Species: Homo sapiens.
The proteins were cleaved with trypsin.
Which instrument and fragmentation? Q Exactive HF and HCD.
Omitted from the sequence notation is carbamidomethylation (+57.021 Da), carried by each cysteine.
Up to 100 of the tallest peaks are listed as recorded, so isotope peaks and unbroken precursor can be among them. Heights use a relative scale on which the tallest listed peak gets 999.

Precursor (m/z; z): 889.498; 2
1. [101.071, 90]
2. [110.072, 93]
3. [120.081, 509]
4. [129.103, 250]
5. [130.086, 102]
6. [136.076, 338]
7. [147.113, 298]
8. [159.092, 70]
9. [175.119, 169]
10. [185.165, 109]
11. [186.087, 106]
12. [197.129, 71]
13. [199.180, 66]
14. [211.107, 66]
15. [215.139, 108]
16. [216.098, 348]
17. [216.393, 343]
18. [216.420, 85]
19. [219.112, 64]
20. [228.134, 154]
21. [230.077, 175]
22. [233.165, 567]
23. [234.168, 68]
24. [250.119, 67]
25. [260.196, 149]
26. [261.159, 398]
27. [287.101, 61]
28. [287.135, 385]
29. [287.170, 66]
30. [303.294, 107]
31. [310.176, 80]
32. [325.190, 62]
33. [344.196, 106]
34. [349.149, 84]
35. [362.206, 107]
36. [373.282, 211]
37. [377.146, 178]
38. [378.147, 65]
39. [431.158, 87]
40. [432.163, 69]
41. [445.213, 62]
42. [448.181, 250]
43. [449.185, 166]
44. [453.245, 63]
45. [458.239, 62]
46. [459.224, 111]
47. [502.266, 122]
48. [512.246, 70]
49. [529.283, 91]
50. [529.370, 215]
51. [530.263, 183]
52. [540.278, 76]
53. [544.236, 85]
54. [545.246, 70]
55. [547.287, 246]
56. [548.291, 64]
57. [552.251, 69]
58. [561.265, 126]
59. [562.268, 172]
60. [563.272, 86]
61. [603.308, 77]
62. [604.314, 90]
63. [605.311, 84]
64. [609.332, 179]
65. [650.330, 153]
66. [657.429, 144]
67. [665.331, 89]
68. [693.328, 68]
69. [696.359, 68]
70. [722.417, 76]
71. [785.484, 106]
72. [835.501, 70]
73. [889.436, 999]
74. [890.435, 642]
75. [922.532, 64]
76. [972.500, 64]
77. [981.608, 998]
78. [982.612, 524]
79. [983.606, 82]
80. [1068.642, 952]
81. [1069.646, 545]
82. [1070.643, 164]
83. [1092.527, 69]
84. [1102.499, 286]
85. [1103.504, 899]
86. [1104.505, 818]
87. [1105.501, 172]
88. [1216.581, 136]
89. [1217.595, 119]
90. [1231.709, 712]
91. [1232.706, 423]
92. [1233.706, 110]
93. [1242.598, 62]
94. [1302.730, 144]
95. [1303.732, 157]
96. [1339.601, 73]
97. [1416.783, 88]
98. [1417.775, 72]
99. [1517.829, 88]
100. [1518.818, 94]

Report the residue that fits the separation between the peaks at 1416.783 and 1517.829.
With a residue mass of 101.048, threonine (T) matches the gap of 101.046.

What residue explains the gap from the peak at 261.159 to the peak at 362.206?
Measured gap 101.047 versus residue mass 101.048: a match to threonine (T).

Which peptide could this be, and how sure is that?
FLTNAYSPVQQGVIIK (prob. 0.99)

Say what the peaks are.
- 147.113: y(1)
- 260.196: y(2)
- 373.282: y(3)
- 529.370: y(5)
- 657.429: y(6)
- 785.484: y(7)
- 981.608: y(9)
- 1068.642: y(10)
- 1231.709: y(11)
- 1302.730: y(12)
- 1416.783: y(13)
- 1517.829: y(14)
- 261.159: b(2)
- 362.206: b(3)
- 547.287: b(5)
- 129.103: y(1)-H2O
- 130.086: y(1)-NH3
- 344.196: b(3)-H2O
- 458.239: b(4)-H2O
- 459.224: b(4)-NH3
- 529.283: b(5)-H2O
- 530.263: b(5)-NH3
- 693.328: b(6)-NH3
- 233.165: a(2)
- 186.087: internal-NA
- 197.129: internal-PV
- 215.139: internal-LT
- 216.098: internal-TN
- 228.134: internal-VQ
- 287.135: internal-TNA
- 325.190: internal-PVQ
- 349.149: internal-NAY
- 453.245: internal-PVQQ
- 609.332: internal-PVQQGV
- 101.071: Imm-Q
- 120.081: Imm-F
- 136.076: Imm-Y
- 234.168: a(2) iso1
- 548.291: b(5) iso1
- 982.612: y(9) iso1
- 1069.646: y(10) iso1
- 1070.643: y(10) iso2
- 1232.706: y(11) iso1
- 1233.706: y(11) iso2
- 1303.732: y(12) iso1
- 1417.775: y(13) iso1

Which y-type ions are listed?
y1, y2, y3, y5, y6, y7, y9, y10, y11, y12, y13 and y14.

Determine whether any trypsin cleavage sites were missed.
No, none.

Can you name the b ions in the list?
b2, b3 and b5.